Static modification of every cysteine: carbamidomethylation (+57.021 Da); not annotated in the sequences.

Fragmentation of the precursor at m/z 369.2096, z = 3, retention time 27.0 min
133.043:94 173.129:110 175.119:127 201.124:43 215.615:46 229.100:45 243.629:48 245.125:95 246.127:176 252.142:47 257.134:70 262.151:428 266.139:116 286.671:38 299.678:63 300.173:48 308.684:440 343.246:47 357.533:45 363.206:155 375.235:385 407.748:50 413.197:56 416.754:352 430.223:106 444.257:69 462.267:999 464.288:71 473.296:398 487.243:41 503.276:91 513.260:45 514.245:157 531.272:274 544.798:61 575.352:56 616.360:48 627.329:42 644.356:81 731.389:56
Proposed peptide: CLRTLSLSR - very strong
Modified residues: only the fixed ones; Chemical formula: C45H84N16O14S; Error: -0.4 ppm; Share of listed intensity explained: 84%; Bond coverage: 8 of 8; Precursor neutral mass: 1104.607 Da
Matched peaks:
| m/z | ion |
|---|---|
| 133.043 | a1+ |
| 173.129 | internal-LS-CO |
| 175.119 | y1+ |
| 201.124 | internal-LS |
| 215.615 | b3++ |
| 245.125 | y2-NH3+ |
| 246.127 | a2+ |
| 257.134 | b4-H2O++ |
| 262.151 | y2+ |
| 266.139 | b4++ |
| 363.206 | parent-H2O+++ |
| 375.235 | y3+ |
| 407.748 | y7-H2O++ |
| 413.197 | b3-NH3+ |
| 416.754 | y7++ |
| 430.223 | b3+ |
| 444.257 | y4-H2O+ |
| 462.267 | y4+ |
| 464.288 | y8-H2O++ |
| 473.296 | y8++ |
| 503.276 | a4+ |
| 513.260 | b4-H2O+ |
| 514.245 | b4-NH3+ |
| 531.272 | b4+ |
| 575.352 | y5+ |
| 616.360 | a5+ |
| 627.329 | b5-NH3+ |
| 644.356 | b5+ |
| 731.389 | b6+ |

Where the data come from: The sample: run type: standard. For these spectra the fragmentation method was HCD. Sample: chemically synthesised peptides.